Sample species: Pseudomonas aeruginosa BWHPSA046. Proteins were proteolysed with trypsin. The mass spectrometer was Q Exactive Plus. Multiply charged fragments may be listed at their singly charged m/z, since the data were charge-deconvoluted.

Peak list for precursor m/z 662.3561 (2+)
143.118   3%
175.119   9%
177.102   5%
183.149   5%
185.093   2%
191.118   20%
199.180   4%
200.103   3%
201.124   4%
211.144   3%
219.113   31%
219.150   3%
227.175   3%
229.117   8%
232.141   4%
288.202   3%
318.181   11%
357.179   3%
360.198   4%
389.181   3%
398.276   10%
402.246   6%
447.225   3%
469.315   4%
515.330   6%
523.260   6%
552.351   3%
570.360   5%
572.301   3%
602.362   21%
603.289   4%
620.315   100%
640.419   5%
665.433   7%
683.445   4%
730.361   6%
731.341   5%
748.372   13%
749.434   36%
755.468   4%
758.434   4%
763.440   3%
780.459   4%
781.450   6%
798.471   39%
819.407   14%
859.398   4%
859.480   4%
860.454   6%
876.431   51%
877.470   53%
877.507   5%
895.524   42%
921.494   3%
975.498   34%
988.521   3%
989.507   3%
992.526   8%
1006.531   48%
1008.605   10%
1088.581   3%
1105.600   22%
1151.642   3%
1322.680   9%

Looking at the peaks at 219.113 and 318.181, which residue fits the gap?
The gap amounts to 99.068; the matching residue is valine (V) at residue mass 99.068.

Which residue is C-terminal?
R, arginine.

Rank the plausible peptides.
AFVEQFSLNLR
Chance of being right: 99%

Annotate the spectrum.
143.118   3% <n/a>
175.119   9% <y1>
177.102   5% <n/a>
183.149   5% <n/a>
185.093   2% <n/a>
191.118   20% <a2>
199.180   4% <n/a>
200.103   3% <n/a>
201.124   4% <n/a>
211.144   3% <n/a>
219.113   31% <b2>
219.150   3% <n/a>
227.175   3% <n/a>
229.117   8% <n/a>
232.141   4% <n/a>
288.202   3% <y2>
318.181   11% <b3>
357.179   3% <int. VEQ>
360.198   4% <n/a>
389.181   3% <n/a>
398.276   10% <n/a>
402.246   6% <y3>
447.225   3% <b4>
469.315   4% <n/a>
515.330   6% <y4>
523.260   6% <n/a>
552.351   3% <n/a>
570.360   5% <n/a>
572.301   3% <n/a>
602.362   21% <y5>
603.289   4% <n/a>
620.315   100% <n/a>
640.419   5% <n/a>
665.433   7% <n/a>
683.445   4% <n/a>
730.361   6% <n/a>
731.341   5% <n/a>
748.372   13% <n/a>
749.434   36% <y6>
755.468   4% <n/a>
758.434   4% <n/a>
763.440   3% <n/a>
780.459   4% <n/a>
781.450   6% <n/a>
798.471   39% <n/a>
819.407   14% <n/a>
859.398   4% <n/a>
859.480   4% <y7-H2O>
860.454   6% <y7-NH3>
876.431   51% <n/a>
877.470   53% <n/a>
877.507   5% <n/a>
895.524   42% <n/a>
921.494   3% <n/a>
975.498   34% <n/a>
988.521   3% <y8-H2O>
989.507   3% <y8-NH3>
992.526   8% <n/a>
1006.531   48% <y8>
1008.605   10% <n/a>
1088.581   3% <y9-NH3>
1105.600   22% <y9>
1151.642   3% <n/a>
1322.680   9% <n/a>

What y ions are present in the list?
y1, y2, y3, y4, y5, y6, y8 and y9.

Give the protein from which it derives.
Ketoreductase domain-containing protein (ALP65_01572, A0A3M5DBM3), residues 181 to 191 (other genes whose proteins hold it: 5).

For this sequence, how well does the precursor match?
The error is -0.5 ppm relative to the theoretical m/z of 662.3564.

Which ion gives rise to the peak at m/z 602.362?
The peak at m/z 602.362 is the ion y5, which here means the last 5 residues (SLNLR), charge 1+.